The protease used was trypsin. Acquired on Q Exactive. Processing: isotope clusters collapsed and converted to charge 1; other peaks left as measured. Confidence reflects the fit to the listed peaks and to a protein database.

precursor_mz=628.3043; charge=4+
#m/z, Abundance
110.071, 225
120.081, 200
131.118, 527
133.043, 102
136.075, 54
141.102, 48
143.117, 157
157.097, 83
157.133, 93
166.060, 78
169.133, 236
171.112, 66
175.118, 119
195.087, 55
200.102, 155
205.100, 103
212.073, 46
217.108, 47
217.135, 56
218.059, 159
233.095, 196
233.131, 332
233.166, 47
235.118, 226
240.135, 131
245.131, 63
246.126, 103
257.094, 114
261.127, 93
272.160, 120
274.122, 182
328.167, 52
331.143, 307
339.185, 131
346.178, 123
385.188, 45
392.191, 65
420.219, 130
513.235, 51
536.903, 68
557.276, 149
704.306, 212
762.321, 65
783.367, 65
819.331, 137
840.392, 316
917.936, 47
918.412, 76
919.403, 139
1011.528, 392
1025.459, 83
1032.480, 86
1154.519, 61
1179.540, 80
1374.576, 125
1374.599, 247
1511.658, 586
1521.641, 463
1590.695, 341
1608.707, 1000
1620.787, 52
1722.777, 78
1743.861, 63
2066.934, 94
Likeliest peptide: LC[Carbamidomethyl]GLTMLLPHGYEGQGPEHSSAR
P(correct): 99%
Modifications: carbamidomethylation on C2 | Calculated monoisotopic mass: 2509.1842 Da | Explained intensity: 57% | Backbone bonds with an ion: 14 of 22 | Order taken from the database: L1-C2, T5-M6, G11-Y12, G14-Q15, P17-E18, S20-A22
Fragment assignments:
- y15, 1608.707
- y14, 1511.658
- y15-H2O, 1590.695
- y8, 840.392
- b3, 331.143
- y13, 1374.599
- int PH, 235.118
- H immonium, 110.071
- int TM, 233.095
- b2, 274.122
- int C[Carbamidomethyl]G, 218.059
- int GL-CO, 143.117
- y5, 557.276
- y4, 420.219
- int LTM, 346.178
- int GLT, 272.160
- y1, 175.118
- a2, 246.126
- int TM-CO, 205.100
- C(cam) immonium, 133.043
- y19, 2066.934
- y10, 1025.459
- y15 3+, 536.903
- int GL, 171.112
- y7, 783.367
- y7 2+, 392.191
- int ML, 245.131
- y11, 1154.519
- int ML-CO, 217.135
- int HG, 195.087
- Y immonium, 136.075
- int LTM-H2O, 328.167
- y10 2+, 513.235
- y17 2+, 917.936